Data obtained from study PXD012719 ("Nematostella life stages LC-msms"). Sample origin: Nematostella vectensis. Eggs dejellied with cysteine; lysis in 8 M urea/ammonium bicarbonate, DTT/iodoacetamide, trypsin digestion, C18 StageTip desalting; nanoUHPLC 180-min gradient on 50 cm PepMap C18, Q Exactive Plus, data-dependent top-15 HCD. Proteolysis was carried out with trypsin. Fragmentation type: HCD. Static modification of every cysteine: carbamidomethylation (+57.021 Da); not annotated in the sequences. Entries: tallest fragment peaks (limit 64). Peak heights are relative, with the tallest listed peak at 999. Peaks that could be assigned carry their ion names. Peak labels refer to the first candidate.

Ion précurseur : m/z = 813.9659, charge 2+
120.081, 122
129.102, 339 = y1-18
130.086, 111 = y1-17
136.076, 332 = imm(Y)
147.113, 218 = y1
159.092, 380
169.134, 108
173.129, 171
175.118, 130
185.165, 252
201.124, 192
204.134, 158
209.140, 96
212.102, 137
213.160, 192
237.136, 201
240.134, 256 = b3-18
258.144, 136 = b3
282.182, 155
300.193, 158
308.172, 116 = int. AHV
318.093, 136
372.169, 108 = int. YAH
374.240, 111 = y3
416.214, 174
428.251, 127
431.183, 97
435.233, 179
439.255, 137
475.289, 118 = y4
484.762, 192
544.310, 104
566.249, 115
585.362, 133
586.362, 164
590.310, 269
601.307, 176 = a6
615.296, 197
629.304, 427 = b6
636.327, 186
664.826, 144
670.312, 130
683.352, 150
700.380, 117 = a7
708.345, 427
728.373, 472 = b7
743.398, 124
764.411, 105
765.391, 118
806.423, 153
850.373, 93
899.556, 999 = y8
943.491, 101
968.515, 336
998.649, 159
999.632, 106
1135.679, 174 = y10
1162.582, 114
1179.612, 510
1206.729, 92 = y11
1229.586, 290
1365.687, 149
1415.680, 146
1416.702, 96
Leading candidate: ASVYAHVPITLTNLK
Confidence: 0.99
Lower-ranked matches: none in contention
Molecular formula: C75H123N19O21 | Explained intensity: 35% | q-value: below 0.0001 | Protein: Uncharacterized protein (NEMVEDRAFT_v1g130842, A7ST97) | Residues: 408-422 | Observed mass: 1625.917 Da